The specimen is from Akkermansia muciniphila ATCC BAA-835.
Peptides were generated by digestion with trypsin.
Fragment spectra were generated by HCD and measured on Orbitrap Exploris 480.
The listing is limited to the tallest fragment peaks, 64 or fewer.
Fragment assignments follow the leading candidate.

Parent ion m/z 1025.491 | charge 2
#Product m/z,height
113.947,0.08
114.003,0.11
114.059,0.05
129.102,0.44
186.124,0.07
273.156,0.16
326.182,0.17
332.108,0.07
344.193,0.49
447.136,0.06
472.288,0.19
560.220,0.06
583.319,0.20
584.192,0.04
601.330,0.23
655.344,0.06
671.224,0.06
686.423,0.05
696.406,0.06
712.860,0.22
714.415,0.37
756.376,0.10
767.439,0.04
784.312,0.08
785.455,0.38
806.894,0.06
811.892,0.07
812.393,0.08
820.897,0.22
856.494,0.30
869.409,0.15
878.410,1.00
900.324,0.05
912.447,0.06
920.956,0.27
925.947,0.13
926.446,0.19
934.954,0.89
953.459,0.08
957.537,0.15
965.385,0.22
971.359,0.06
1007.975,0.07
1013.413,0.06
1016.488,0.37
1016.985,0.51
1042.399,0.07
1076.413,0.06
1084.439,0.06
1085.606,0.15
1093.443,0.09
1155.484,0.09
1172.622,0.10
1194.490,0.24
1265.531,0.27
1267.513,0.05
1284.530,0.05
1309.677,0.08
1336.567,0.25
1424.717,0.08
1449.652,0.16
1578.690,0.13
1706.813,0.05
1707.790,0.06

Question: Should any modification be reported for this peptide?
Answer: None to report.

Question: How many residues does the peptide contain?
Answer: It has 19 residues.

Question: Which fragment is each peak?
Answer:
mz,ion
878.410,b17++
934.954,b18++
1016.985,prec-NH3++
344.193,b4+
785.455,b8+
714.415,b7+
1016.488,prec-H2O++
856.494,b9+
1265.531,y11+
1336.567,y12+
1194.490,y10+
601.330,b6+
820.897,b16++
712.860,b14++
965.385,y8+
583.319,b6-H2O+
926.446,b18-NH3++
472.288,b5+
326.182,b4-H2O+
1449.652,y13+
273.156,b3+
869.409,b17-H2O++
957.537,b10+
1085.606,b11+
1578.690,y14+
925.947,b18-H2O++
1172.622,b12+
756.376,b15++
1093.443,y9+
812.393,b16-NH3++
1424.717,b14+
953.459,y17++
1309.677,b13+
186.124,int. GK
811.892,b16-H2O++
332.108,int. DSE
655.344,b13++
696.406,b7-H2O+
447.136,int. DSED
1076.413,y9-NH3+
686.423,a7+
767.439,b8-H2O+

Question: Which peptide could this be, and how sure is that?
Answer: SGKAKELAATQSHDSEDLY
Confidence: high

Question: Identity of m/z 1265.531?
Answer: For m/z 1265.531, the assignment is y11+: the last 11 residues (ATQSHDSEDLY), charge 1+.

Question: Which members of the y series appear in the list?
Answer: y8, y9, y10, y11, y12, y13, y14 and y17.

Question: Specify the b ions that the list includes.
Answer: b3, b4, b5, b6, b7, b8, b9, b10, b11, b12, b13, b14, b15, b16, b17 and b18.